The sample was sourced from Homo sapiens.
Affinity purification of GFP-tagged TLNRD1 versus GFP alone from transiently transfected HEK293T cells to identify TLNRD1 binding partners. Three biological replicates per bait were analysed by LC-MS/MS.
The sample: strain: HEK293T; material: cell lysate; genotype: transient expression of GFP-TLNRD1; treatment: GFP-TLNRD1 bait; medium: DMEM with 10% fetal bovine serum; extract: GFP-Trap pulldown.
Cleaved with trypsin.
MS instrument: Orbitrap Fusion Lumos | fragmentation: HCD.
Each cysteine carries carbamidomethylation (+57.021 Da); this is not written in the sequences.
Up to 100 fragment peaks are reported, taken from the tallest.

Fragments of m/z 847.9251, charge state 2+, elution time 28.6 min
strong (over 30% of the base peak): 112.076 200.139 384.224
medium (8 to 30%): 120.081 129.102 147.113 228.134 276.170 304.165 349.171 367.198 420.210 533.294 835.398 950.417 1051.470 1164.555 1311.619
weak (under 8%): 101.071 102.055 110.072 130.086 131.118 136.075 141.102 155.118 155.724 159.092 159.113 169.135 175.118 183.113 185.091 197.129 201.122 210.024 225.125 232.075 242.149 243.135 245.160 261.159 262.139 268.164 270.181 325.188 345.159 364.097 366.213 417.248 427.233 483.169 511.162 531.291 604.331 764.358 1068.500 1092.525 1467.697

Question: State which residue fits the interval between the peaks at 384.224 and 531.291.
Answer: Peak-to-peak difference 147.067; matches phenylalanine (F), residue mass 147.068.

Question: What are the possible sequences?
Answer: NLK(fo)FLTDACALASDK [90%]

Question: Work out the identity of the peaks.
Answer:
- 120.081: F immonium
- 129.102: y1-H2O
- 130.086: y1-NH3
- 147.113: y1
- 200.139: a2
- 228.134: b2
- 232.075: internal-AC
- 261.159: internal-FL
- 262.139: y2
- 270.181: internal-LK(fo)
- 276.170: internal-K(fo)F-CO
- 304.165: internal-K(fo)F
- 345.159: internal-CAL
- 349.171: y3
- 366.213: b3-H2O
- 367.198: b3-NH3
- 384.224: b3
- 417.248: internal-LK(fo)F
- 420.210: y4
- 531.291: b4
- 533.294: y5
- 604.331: y6
- 764.358: y7
- 835.398: y8
- 950.417: y9
- 1051.470: y10
- 1164.555: y11
- 1311.619: y12
- 1467.697: y13

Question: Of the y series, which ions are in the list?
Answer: y1, y2, y3, y4, y5, y6, y7, y8, y9, y10, y11, y12 and y13.

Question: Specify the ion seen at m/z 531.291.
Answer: You are looking at b4 at m/z 531.291, which corresponds to the first 4 residues (NLKF), charge 1+.

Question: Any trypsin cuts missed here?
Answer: Missed cleavages: none.

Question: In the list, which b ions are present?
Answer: b2, b3 and b4.